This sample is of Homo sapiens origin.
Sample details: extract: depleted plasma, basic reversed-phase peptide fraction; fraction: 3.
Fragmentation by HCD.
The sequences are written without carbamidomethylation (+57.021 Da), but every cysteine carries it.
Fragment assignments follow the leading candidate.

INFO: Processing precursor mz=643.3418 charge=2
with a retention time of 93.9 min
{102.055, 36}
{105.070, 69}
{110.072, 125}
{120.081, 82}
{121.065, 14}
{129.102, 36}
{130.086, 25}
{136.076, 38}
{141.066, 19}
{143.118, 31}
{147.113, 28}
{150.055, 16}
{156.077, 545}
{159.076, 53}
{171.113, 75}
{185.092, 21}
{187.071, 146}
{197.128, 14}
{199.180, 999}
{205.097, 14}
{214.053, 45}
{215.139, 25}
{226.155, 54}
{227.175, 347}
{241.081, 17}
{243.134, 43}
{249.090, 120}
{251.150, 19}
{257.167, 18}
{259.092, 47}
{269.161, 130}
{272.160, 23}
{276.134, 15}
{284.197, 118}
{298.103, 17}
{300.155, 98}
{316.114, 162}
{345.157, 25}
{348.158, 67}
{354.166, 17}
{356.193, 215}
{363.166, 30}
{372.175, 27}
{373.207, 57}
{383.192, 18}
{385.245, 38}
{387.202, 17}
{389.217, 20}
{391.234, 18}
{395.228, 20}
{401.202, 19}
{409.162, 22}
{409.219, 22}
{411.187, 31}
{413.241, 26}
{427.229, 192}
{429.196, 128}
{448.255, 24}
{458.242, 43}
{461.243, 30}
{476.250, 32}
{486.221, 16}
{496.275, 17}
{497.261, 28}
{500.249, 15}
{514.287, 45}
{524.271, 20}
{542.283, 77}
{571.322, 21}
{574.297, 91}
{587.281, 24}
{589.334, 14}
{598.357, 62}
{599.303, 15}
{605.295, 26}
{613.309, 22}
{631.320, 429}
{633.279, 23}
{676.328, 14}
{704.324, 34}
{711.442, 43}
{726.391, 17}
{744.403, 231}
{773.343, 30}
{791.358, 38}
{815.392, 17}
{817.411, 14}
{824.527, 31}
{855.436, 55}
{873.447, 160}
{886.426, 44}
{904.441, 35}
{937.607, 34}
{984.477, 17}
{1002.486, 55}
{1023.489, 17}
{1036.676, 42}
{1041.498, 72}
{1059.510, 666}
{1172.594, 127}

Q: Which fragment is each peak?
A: 156.08 y1 +H, 269.16 y2 +L, 356.19 y3 +S, 427.23 y4 +A, 574.30 y5 +F, 631.32 y6 +G, 744.40 y7 +L, 873.45 y8 +E, 1002.49 y9 +E, 1059.51 y10 +G, 1172.59 y11 +L, 227.18 b2 +IL, 284.20 b3 +G, 413.24 b4 +E, 542.28 b5 +E, 251.15 y2-H2O, 409.22 y4-H2O, 613.31 y6-H2O, 726.39 y7-H2O, 855.44 y8-H2O, 984.48 y9-H2O, 1041.50 y10-H2O, 395.23 b4-H2O, 524.27 b5-H2O, 199.18 a2, 385.25 a4, 514.29 a5, 141.07 internal AS-H2O, 143.12 internal LG-CO, 159.08 internal AS, 171.11 internal LG, 187.07 internal GE, 205.10 internal GF, 215.14 internal EL-CO, 241.08 internal EE-H2O, 243.13 internal EL, 259.09 internal EE, 272.16 internal ASL, 276.13 internal GFA, 298.10 internal GEE-H2O, 300.16 internal LGE, 316.11 internal GEE, 354.17 internal EEL-H2O, 363.17 internal GFAS, 372.18 internal EEL, 389.22 internal LGFA, 429.20 internal LGEE, 102.06 imm(E), 110.07 imm(H), 120.08 imm(F)

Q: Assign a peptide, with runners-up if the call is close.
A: ILGEELGFASLH (high, 99%)

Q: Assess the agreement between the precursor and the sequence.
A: -1.8 ppm, based on a calculated m/z of 643.3430.